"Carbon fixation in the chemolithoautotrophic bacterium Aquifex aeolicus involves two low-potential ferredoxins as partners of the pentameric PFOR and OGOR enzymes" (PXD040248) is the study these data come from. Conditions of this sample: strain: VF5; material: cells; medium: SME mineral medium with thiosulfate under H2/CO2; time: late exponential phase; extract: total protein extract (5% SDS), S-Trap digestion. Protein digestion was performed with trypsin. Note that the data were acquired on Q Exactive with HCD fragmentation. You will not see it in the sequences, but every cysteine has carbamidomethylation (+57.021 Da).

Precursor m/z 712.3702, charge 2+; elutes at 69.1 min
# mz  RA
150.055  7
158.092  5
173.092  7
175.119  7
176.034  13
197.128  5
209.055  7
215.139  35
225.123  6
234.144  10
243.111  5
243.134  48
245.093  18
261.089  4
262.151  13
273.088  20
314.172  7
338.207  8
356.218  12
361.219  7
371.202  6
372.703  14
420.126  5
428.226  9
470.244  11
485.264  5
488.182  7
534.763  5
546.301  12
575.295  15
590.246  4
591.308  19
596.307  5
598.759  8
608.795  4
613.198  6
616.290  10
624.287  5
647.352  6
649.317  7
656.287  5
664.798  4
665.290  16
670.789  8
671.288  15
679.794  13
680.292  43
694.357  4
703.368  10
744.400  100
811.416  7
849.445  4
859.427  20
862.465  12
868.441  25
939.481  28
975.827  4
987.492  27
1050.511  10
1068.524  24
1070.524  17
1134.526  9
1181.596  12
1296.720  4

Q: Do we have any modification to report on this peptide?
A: No, nothing to report.

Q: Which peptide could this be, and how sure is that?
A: ELLEAGVHFGHSK
Probability correct: 0.99
Not ruled out: none close

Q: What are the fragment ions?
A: 234.144 (y2); 371.202 (y3); 428.226 (y4); 575.295 (y5); 811.416 (y7); 868.441 (y8); 939.481 (y9); 470.244 (y9 2+); 1068.524 (y10); 534.763 (y10 2+); 1181.596 (y11); 591.308 (y11 2+); 243.134 (b2); 356.218 (b3); 485.264 (b4); 849.445 (b8); 1050.511 (y10-H2O); 225.123 (b2-H2O); 338.207 (b3-H2O); 215.139 (a2); 703.368 (p-H2O 2+); 314.172 (internal LEA)

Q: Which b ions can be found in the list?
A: b2, b3, b4 and b8.

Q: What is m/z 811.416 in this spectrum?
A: The ion y7 accounts for m/z 811.416: the last 7 residues (VHFGHSK), charge 1+.

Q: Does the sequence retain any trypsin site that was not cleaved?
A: None were missed.

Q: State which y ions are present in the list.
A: y2, y3, y4, y5, y7, y8, y9, y10 and y11.